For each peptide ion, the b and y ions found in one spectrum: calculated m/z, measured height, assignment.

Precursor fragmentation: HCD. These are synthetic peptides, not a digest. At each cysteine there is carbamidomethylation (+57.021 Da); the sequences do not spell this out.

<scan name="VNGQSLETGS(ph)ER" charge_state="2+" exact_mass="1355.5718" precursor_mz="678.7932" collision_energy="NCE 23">
<mass>175.119 214.119 271.140 304.162 399.199 486.231 528.181 543.727 572.238 599.315 629.229 728.357 758.272 871.356 886.427 958.388 1143.468</mass>
<h>90 410 170 150 260 120 230 90 300 250 599 120 539 410 80 999 579</h>
<annotation>"y1" "b2" "b3" "y2" "b4" "b5" "y4" "y9(2+)" "y10(2+)" "b6" "y5" "b7" "y6" "y7" "b9" "y8" "y10"</annotation>
</scan>

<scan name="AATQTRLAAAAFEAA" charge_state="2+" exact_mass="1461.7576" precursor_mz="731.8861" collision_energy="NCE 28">
<mass>143.081 161.092 244.129 290.135 372.188 407.233 437.203 442.751 478.270 508.240 513.788 579.277 587.322 629.337 650.314 651.844 660.849 687.362 696.367 742.421 813.458 884.495 955.532 990.537 1026.569 1091.584 1173.637 1302.680</mass>
<h>30 180 30 110 20 50 110 260 729 40 839 20 260 90 20 250 20 40 10 100 280 330 509 10 999 20 340 140</h>
<annotation>"b2" "y2" "b3" "y3" "b4" "b8(2+)" "y4" "b9(2+)" "b10(2+)" "y5" "b11(2+)" "y6" "b12(2+)" "b6" "y7" "b13(2+)" "y13(2+)" "b14(2+)" "y14(2+)" "b7" "b8" "b9" "b10" "y10" "b11" "y11" "b12" "b13"</annotation>
</scan>

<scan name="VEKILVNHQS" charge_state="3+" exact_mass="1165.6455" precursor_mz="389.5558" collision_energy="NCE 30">
<mass>106.050 229.118 234.108 357.213 371.167 469.775 470.297 485.210 534.296 583.381 584.279 697.363 810.447</mass>
<h>519 330 350 290 859 190 859 949 320 240 849 999 649</h>
<annotation>"y1" "b2" "y2" "b3" "y3" "y8(2+)" "b4" "y4" "y9(2+)" "b5" "y5" "y6" "y7"</annotation>
</scan>

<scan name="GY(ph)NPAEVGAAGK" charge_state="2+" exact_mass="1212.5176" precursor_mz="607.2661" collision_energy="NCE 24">
<mass>147.113 204.134 275.171 301.058 346.208 400.219 403.230 415.101 457.241 502.298 512.154 583.191 631.341 702.378 712.234 799.431 811.302 913.474 939.361 1010.398</mass>
<h>10 70 80 270 30 60 320 719 220 270 40 100 230 100 100 999 120 200 30 40</h>
<annotation>"y1" "y2" "y3" "b2" "y4" "y9(2+)" "y5" "b3" "y10(2+)" "y6" "b4" "b5" "y7" "y8" "b6" "y9" "b7" "y10" "b9" "b10"</annotation>
</scan>

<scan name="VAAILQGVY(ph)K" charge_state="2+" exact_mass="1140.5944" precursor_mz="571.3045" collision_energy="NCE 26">
<mass>147.113 171.113 242.150 355.234 390.142 394.191 450.733 468.318 486.252 489.211 521.770 546.232 596.377 653.398 674.291 787.375 900.459 971.496 1042.533</mass>
<h>50 490 619 330 130 70 40 120 150 50 60 470 50 10 200 999 370 669 220</h>
<annotation>"y1" "b2" "b3" "b4" "y2" "y6(2+)" "y7(2+)" "b5" "y8(2+)" "y3" "y9(2+)" "y4" "b6" "b7" "y5" "y6" "y7" "y8" "y9"</annotation>
</scan>